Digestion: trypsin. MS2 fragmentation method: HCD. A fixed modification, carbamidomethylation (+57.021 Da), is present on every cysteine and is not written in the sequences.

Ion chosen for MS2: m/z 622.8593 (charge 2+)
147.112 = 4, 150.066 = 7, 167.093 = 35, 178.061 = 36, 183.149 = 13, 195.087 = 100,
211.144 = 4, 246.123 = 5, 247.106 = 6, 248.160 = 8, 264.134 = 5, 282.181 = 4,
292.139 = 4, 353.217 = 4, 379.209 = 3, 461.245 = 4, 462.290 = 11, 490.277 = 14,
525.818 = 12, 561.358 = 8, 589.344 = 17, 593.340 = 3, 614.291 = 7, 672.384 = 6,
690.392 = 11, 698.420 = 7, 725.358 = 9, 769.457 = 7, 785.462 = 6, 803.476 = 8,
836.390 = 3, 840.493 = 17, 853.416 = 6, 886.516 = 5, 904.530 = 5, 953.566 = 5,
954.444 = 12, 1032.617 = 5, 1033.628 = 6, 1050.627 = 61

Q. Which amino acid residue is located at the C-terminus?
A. Lysine, symbol K.

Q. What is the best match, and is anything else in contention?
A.
1. GHPIAAHVTLTK	99%

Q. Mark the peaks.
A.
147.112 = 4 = y(1), 150.066 = 7 = none, 167.093 = 35 = a(2), 178.061 = 36 = none, 183.149 = 13 = internal PI-CO, 195.087 = 100 = b(2),
211.144 = 4 = internal PI, 246.123 = 5 = none, 247.106 = 6 = none, 248.160 = 8 = y(2), 264.134 = 5 = none, 282.181 = 4 = internal PIA,
292.139 = 4 = b(3), 353.217 = 4 = internal PIAA, 379.209 = 3 = internal AAHV, 461.245 = 4 = none, 462.290 = 11 = y(4), 490.277 = 14 = b(10)-H2O^2,
525.818 = 12 = y(10)^2, 561.358 = 8 = y(5), 589.344 = 17 = internal PIAAHV, 593.340 = 3 = none, 614.291 = 7 = none, 672.384 = 6 = none,
690.392 = 11 = none, 698.420 = 7 = y(6), 725.358 = 9 = none, 769.457 = 7 = y(7), 785.462 = 6 = none, 803.476 = 8 = none,
836.390 = 3 = none, 840.493 = 17 = y(8), 853.416 = 6 = none, 886.516 = 5 = none, 904.530 = 5 = none, 953.566 = 5 = y(9),
954.444 = 12 = none, 1032.617 = 5 = y(10)-H2O, 1033.628 = 6 = y(10)-H2O iso1, 1050.627 = 61 = y(10)

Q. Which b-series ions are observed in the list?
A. b2 and b3.

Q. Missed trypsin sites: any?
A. Missed sites: 0.